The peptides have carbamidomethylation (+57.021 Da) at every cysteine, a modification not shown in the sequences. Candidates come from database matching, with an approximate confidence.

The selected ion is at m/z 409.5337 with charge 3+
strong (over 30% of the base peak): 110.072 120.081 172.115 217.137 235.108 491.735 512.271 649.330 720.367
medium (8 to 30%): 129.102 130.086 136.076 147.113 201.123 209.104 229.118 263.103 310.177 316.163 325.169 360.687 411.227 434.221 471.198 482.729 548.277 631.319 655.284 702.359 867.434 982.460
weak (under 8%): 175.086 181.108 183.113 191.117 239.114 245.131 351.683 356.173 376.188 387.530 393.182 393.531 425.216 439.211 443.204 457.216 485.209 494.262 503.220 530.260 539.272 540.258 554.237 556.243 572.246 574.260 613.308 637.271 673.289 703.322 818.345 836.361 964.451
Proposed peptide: MIDFAHTTYK
Est. probability: 99%
PTMs: none
Molecular formula: C56H83N13O16S
Calculated monoisotopic mass: 1225.5801 Da
Mass error: -0.7 ppm
Intensity explained: 81%
Bond coverage: 9 of 9
Measured neutral mass: 1225.579 Da
Stretches of unproven order: none
Peak labels: 217.137 [a2+], 235.108 [internal-DF-CO], 720.367 [y6+], 649.330 [y5+], 491.735 [y8++], 512.271 [y4+], 120.081 [immonium F], 110.072 [immonium H], 982.460 [y8+], 147.113 [y1+], 434.221 [y7++], 129.102 [y1-H2O+], 130.086 [y1-NH3+], 867.434 [y7+], 263.103 [internal-DF], 136.076 [immonium Y], 310.177 [y2+], 360.687 [y6++], 325.169 [y5++], 631.319 [y5-H2O+], 411.227 [y3+], 229.118 [internal-ID], 548.277 [y9++], 201.123 [internal-ID-CO], 209.104 [internal-AH], 471.198 [internal-DFAH], 702.359 [y6-H2O+], 316.163 [y5-H2O++], 482.729 [y8-H2O++], 239.114 [internal-HT], 457.216 [internal-FAHT], 425.216 [y7-H2O++], 376.188 [internal-IDF], 245.131 [b2+], 494.262 [y4-H2O+], 356.173 [internal-FAH], 539.272 [y9-H2O++], 351.683 [y6-H2O++], 964.451 [y8-H2O+], 181.108 [internal-AH-CO]

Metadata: Biological source: Homo sapiens. The digesting enzyme was trypsin. Note that fragmentation was by HCD.